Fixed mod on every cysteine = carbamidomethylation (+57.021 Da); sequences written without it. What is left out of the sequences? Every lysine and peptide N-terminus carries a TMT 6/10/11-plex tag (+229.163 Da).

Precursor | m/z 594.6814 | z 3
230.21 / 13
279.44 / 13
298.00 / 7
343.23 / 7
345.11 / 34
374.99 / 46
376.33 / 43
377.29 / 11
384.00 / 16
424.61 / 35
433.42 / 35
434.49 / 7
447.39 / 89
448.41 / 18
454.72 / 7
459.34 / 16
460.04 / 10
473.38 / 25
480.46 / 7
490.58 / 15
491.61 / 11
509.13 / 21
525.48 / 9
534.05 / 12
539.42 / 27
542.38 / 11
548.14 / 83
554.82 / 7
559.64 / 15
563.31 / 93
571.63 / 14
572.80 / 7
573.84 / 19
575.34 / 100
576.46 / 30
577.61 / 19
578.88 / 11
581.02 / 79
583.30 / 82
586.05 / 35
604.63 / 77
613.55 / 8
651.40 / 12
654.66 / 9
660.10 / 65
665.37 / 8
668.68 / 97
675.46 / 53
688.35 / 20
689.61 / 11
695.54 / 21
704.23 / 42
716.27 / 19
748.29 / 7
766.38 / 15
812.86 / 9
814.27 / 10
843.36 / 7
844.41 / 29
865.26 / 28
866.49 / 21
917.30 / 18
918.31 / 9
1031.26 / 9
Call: HLNATVN[Deamidated]NLQAK [toss-up] or HLNATVNN[Deamidated]LQAK [toss-up]
Same sequence; the site is what is uncertain.
From protein: Protein RUFY3 (RUFY3, Q7L099); Residues: 273-284; Species: Homo sapiens
Fragment ions, taking the likeliest candidate:
230.21 / 13 ?
279.44 / 13 ?
298.00 / 7 b3++
343.23 / 7 ?
345.11 / 34 ?
374.99 / 46 ?
376.33 / 43 y1+
377.29 / 11 y1+ iso1
384.00 / 16 b5++
424.61 / 35 ?
433.42 / 35 b6++
434.49 / 7 ?
447.39 / 89 y2+
448.41 / 18 y2+ iso1
454.72 / 7 ?
459.34 / 16 y6++
460.04 / 10 ?
473.38 / 25 ?
480.46 / 7 b2+
490.58 / 15 ?
491.61 / 11 ?
509.13 / 21 y7++
525.48 / 9 ?
534.05 / 12 ?
539.42 / 27 ?
542.38 / 11 ?
548.14 / 83 b8++
554.82 / 7 ?
559.64 / 15 y8++
563.31 / 93 ?
571.63 / 14 ?
572.80 / 7 ?
573.84 / 19 ?
575.34 / 100 y3+
576.46 / 30 y3+ iso1
577.61 / 19 ?
578.88 / 11 ?
581.02 / 79 ?
583.30 / 82 ?
586.05 / 35 ?
604.63 / 77 b9++
613.55 / 8 ?
651.40 / 12 ?
654.66 / 9 ?
660.10 / 65 ?
665.37 / 8 b4+
668.68 / 97 b10++
675.46 / 53 ?
688.35 / 20 y4+
689.61 / 11 ?
695.54 / 21 ?
704.23 / 42 b11++
716.27 / 19 ?
748.29 / 7 ?
766.38 / 15 b5+
812.86 / 9 ?
814.27 / 10 ?
843.36 / 7 ?
844.41 / 29 ?
865.26 / 28 ?
866.49 / 21 ?
917.30 / 18 ?
918.31 / 9 ?
1031.26 / 9 ?

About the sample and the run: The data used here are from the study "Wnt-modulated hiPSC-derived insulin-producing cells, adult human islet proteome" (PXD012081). The sample comes from Homo sapiens. The sample: run type: fraction series; material: hiPSC-derived pancreatic endocrine cells and adult pancreatic islets (mixed in TMT pool); extract: basic pH reversed-phase peptide fraction. Enzyme: trypsin. Instrument and fragmentation method: Orbitrap Fusion, CID. Fragment tolerance: 0.5 m/z.